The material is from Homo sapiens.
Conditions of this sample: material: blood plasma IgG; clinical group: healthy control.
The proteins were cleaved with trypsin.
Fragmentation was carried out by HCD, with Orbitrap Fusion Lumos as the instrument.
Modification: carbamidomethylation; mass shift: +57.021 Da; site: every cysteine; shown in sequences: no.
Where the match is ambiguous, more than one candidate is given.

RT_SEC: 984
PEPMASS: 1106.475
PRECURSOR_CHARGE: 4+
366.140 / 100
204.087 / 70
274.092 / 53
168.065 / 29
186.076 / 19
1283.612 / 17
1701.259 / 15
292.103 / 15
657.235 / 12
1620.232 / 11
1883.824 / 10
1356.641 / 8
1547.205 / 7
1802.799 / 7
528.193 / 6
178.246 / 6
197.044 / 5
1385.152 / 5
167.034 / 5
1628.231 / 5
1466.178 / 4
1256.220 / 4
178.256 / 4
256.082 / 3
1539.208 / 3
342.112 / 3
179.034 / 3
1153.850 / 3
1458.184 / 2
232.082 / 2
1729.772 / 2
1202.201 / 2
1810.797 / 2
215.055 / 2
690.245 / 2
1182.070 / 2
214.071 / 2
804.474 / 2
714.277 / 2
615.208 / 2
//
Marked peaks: no assignments
Best candidate: not identified
Neutral mass: 4421.871 Da